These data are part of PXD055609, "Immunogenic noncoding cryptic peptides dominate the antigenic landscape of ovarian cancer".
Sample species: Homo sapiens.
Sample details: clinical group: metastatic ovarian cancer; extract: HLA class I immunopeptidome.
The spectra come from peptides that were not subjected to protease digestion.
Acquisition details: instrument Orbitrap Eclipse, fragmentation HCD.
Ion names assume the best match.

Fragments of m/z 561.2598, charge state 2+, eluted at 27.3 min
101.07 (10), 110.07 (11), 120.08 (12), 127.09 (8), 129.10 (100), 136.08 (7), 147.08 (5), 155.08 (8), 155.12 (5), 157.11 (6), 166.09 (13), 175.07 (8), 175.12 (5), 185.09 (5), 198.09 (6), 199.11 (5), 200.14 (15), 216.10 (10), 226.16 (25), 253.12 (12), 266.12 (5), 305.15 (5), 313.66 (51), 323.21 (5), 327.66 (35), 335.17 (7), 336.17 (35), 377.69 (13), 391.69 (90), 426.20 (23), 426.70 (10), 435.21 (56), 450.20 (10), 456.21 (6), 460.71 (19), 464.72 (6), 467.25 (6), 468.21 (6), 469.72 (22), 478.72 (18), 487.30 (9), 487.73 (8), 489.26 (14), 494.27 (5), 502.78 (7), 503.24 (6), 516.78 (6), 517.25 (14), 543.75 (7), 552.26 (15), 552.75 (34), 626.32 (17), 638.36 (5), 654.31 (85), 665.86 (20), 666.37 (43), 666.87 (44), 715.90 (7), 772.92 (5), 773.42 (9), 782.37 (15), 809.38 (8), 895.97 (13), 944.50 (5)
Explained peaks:
mz,ion
101.07,immonium Q
110.07,immonium H
120.08,immonium F
147.08,int. SS-CO
166.09,y1
175.07,int. SS
198.09,int. QS-H2O
216.10,int. QS
253.12,y2
266.12,int. HQ
327.66,b5(2+)
391.69,b6(2+)
426.20,b7-H2O(2+)
426.70,b7-NH3(2+)
435.21,b7(2+)
450.20,y4-H2O
468.21,y4
469.72,b8-H2O(2+)
478.72,b8(2+)
489.26,a4
517.25,b4
552.26,precursor-H2O(2+)
552.75,precursor-NH3(2+)
626.32,a5
654.31,b5
782.37,b6
Best match: RSSWHQSSF [confident, 99%]
Mods: none | Calculated monoisotopic mass: 1120.5050 Da | Mass error: +0.0 ppm | Matched intensity: 50% | Bond coverage: 5 of 8 | Species: Homo sapiens | Measured neutral mass: 1120.505 Da | Residues whose order the peaks leave open: R1-W4